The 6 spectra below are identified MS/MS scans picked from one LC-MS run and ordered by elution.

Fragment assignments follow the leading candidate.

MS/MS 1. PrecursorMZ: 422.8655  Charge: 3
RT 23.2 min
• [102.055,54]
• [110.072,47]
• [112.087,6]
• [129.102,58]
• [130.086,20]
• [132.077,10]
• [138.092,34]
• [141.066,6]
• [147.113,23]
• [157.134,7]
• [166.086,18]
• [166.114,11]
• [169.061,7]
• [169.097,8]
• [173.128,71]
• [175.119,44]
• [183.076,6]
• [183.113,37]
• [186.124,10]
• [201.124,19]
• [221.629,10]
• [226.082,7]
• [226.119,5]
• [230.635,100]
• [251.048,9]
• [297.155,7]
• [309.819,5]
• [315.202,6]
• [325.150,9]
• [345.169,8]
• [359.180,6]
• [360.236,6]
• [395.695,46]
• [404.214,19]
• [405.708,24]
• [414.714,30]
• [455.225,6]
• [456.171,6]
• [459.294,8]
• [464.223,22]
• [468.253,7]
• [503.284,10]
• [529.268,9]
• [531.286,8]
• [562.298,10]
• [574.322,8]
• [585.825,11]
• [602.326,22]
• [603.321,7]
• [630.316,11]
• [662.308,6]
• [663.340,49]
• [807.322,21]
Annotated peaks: 175.119 -> y1; 166.114 -> y2 2+; 230.635 -> y3 2+; 345.169 -> y5 2+; 395.695 -> y6 2+; 464.223 -> y7 2+; 309.819 -> y7 3+; 807.322 -> b7; 221.629 -> y3-H2O 2+; 455.225 -> y7-H2O 2+; 183.113 -> a2; 102.055 -> E immonium; 110.072 -> H immonium; 112.087 -> R-NH3 immonium
Match: [Gln->pyro-Glu]-QVEHTNDERR (prob. 0.99)
Formula: C50H79N19O20; Precursor mass error: -0.2 ppm; Matched intensity: 41%; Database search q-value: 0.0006; Neutral mass: 1265.575 Da; Stretches of unproven order: Q1-E3, N6-D7

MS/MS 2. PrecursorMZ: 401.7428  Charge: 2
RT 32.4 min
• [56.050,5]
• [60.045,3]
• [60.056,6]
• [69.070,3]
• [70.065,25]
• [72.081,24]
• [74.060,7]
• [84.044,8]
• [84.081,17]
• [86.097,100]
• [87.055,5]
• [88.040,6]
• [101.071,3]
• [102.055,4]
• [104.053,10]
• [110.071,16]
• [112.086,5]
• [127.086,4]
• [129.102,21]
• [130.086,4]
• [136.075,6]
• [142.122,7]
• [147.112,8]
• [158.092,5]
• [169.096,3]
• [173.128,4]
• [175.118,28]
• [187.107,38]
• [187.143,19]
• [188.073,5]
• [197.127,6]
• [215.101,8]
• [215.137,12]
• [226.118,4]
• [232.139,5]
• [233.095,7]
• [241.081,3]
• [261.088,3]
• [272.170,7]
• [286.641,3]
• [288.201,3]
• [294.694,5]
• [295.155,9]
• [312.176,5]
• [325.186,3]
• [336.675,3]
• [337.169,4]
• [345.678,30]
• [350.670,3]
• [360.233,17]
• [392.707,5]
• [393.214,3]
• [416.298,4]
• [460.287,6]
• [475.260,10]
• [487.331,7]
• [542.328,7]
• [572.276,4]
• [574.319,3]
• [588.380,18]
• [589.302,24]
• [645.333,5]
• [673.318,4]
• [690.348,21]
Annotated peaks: 147.112 -> y1; 416.298 -> y3; 487.331 -> y4; 588.380 -> y5; 294.694 -> y5 2+; 215.101 -> b2; 129.102 -> y1-H2O; 130.086 -> y1-NH3; 88.040 -> a1; 187.107 -> a2; 72.081 -> V immonium; 74.060 -> T immonium; 84.081 -> K-NH3 immonium; 86.097 -> L/I immonium; 112.086 -> R-NH3 immonium
Match: DVTALRK (prob. 0.90)
Formula: C34H63N11O11; Precursor mass error: +0.2 ppm; Matched intensity: 41%; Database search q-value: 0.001; Protein's organism: Saccharomyces cerevisiae; Neutral mass: 801.471 Da; Stretches of unproven order: D1-V2, L5-R6

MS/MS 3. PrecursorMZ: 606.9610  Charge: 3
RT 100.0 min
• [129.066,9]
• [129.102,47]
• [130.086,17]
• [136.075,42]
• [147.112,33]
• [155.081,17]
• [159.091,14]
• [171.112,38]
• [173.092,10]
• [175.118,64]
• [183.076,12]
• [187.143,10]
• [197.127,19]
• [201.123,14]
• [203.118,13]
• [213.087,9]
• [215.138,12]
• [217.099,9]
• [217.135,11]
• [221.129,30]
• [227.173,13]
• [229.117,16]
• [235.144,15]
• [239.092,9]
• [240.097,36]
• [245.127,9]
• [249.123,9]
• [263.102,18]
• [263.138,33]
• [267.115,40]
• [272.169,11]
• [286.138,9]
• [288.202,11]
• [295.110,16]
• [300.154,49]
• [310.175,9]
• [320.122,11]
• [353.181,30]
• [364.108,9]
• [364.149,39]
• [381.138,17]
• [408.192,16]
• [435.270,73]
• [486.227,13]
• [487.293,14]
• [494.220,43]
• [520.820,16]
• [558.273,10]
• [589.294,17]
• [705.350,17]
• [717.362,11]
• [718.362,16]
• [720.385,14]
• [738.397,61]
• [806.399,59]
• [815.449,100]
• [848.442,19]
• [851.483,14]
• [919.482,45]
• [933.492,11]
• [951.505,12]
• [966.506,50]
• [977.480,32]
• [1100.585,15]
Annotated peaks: 175.118 -> y1; 381.138 -> y3; 494.220 -> y4; 720.385 -> y6; 848.442 -> y7; 977.480 -> y8; 364.108 -> y3-NH3; 240.097 -> b2-NH3; 353.181 -> b3-NH3
Match: QQLM[Oxidation]STHEQILIC[Methylthio]GR (prob. 0.90)
Formula: C74H127N23O24S3; Precursor mass error: +1.4 ppm; Matched intensity: 17%; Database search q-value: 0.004; Protein's organism: Saccharomyces cerevisiae; Neutral mass: 1817.861 Da; Stretches of unproven order: Q1-H7, C13-G14

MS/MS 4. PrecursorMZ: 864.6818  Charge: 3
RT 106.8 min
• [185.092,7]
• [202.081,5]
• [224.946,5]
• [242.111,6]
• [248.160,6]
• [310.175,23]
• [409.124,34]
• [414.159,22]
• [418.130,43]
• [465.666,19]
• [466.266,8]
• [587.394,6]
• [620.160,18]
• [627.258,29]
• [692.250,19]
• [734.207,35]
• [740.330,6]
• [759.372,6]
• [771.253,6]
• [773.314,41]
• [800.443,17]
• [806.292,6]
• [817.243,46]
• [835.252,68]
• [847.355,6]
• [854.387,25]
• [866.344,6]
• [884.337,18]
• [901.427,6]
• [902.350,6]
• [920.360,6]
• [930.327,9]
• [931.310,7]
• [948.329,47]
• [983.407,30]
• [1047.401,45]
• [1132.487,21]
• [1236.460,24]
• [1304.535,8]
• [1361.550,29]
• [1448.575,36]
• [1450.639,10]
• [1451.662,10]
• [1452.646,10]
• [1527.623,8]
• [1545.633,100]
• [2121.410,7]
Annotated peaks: 310.175 -> y2; 627.258 -> y5; 854.387 -> y7; 1132.487 -> y9; 1304.535 -> y11; 1361.550 -> y12; 1448.575 -> y13; 1545.633 -> y14; 773.314 -> y14 2+; 620.160 -> b5; 734.207 -> b6; 835.252 -> b7; 418.130 -> b7 2+; 948.329 -> b8; 1047.401 -> b9; 983.407 -> b18 2+; 1527.623 -> y14-H2O; 771.253 -> b7-CH4SO; 817.243 -> b7-H2O; 409.124 -> b7-H2O 2+; 884.337 -> b8-CH4SO; 930.327 -> b8-H2O; 931.310 -> b8-NH3; 465.666 -> b8-H2O 2+; 185.092 -> int(PS); 202.081 -> int(SGG); 242.111 -> int(PSG); 414.159 -> int(PSGGD)
Match: HM[Oxidation]DC[Methylthio]ANTLVPSGGDYDNLSDDYK (prob. 0.99)
Formula: C106H158N28O42S3; Precursor mass error: -0.6 ppm; Matched intensity: 82%; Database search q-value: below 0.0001; Protein's organism: Saccharomyces cerevisiae; Neutral mass: 2591.024 Da; Stretches of unproven order: H1-A5, G13-D14, Y15-D16, N17-L18, S19-D21, Y22-K23

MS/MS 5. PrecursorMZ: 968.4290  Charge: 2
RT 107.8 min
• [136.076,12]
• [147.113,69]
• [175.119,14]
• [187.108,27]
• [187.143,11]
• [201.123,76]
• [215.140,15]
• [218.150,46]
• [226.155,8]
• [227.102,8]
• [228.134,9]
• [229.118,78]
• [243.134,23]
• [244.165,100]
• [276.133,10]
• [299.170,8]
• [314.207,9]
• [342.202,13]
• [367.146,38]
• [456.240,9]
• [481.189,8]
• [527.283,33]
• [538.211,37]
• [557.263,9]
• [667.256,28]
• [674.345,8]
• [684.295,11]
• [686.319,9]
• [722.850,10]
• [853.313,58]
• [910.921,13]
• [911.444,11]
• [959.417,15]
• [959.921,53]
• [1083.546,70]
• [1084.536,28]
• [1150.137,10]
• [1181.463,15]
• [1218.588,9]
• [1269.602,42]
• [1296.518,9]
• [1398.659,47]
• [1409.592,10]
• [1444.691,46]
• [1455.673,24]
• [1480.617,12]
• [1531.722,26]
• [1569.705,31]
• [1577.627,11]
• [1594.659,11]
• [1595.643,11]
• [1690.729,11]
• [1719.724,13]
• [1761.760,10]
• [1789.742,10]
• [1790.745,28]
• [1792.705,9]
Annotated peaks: 147.113 -> y1; 218.150 -> y2; 367.146 -> y3; 481.189 -> y4; 538.211 -> y5; 667.256 -> y6; 853.313 -> y8; 1181.463 -> y11; 1409.592 -> y13; 1480.617 -> y14; 1594.659 -> y15; 910.921 -> y17 2+; 229.118 -> b2; 342.202 -> b3; 456.240 -> b4; 527.283 -> b5; 1083.546 -> b10; 1269.602 -> b12; 1398.659 -> b13; 1455.673 -> b14; 1569.705 -> b15; 1789.742 -> b17; 1577.627 -> y15-NH3; 1690.729 -> y16-NH3; 201.123 -> a2; 314.207 -> a3; 1761.760 -> a17; 959.417 -> p-H2O 2+; 959.921 -> p-NH3 2+; 228.134 -> int(LN); 299.170 -> int(LNA)
Match: DLLNALDRGDGEEGNC[Methylthio]AK (prob. 0.99)
Formula: C76H126N24O31S2; Precursor mass error: -1.4 ppm; Matched intensity: 66%; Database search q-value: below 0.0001; Protein's organism: Saccharomyces cerevisiae; Neutral mass: 1934.843 Da; Stretches of unproven order: L6-D7, R8-D10, G11-E12

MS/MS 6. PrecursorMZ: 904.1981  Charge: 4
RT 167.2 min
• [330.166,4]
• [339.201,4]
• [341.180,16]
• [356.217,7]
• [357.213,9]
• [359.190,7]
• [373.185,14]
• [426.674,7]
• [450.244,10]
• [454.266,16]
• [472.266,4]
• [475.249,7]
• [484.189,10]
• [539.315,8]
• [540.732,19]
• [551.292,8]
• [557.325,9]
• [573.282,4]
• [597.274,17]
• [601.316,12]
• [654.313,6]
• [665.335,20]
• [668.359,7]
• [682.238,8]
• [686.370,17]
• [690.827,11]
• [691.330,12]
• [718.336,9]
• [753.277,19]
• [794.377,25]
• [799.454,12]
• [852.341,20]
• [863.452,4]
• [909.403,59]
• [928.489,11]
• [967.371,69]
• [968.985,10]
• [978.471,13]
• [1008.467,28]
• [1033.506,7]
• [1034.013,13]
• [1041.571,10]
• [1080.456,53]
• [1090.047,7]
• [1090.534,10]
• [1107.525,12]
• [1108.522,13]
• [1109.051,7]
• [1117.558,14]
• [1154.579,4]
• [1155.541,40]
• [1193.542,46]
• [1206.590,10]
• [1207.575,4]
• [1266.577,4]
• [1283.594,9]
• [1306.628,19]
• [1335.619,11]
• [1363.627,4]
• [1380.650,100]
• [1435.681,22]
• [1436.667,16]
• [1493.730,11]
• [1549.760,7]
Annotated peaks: 450.244 -> y3; 551.292 -> y4; 665.335 -> y5; 794.377 -> y6; 909.403 -> y7; 1008.467 -> y8; 1155.541 -> y9; 1283.594 -> y10; 1380.650 -> y11; 690.827 -> y11 2+; 1493.730 -> y12; 968.985 -> y16 2+; 1033.506 -> y17 2+; 1090.047 -> y18 2+; 1154.579 -> y19 2+; 682.238 -> b6; 753.277 -> b7; 852.341 -> b8; 426.674 -> b8 2+; 967.371 -> b9; 484.189 -> b9 2+; 1080.456 -> b10; 540.732 -> b10 2+; 1193.542 -> b11; 597.274 -> b11 2+; 1306.628 -> b12; 718.336 -> b13 2+; 1117.558 -> b20 2+; 1266.577 -> y10-NH3; 1363.627 -> y11-NH3; 1109.051 -> b20-NH3 2+; 330.166 -> int(IES); 339.201 -> int(LPQ); 356.217 -> int(LLE); 357.213 -> int(IDK); 373.185 -> int(PQF); 454.266 -> int(DKLP); 691.330 -> y11 2+ isotope; 1034.013 -> y17 2+ isotope
Match: HNGEEDAVDLLLEIESIDKLPQFVDENTFQR (prob. 0.99)
Formula: C158H245N41O56; Precursor mass error: +1.4 ppm; Matched intensity: 75%; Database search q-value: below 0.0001; Protein's organism: Saccharomyces cerevisiae; Neutral mass: 3612.763 Da; Stretches of unproven order: H1-D6, S16-K19, F29-R31

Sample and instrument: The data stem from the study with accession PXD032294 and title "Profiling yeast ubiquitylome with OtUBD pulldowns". Source organism: Saccharomyces cerevisiae. Conditions of this sample: material: whole cell lysate, affinity pulldown eluate; medium: YPD; time: mid-exponential phase. The protease used was trypsin. The peptides were measured on Q Exactive.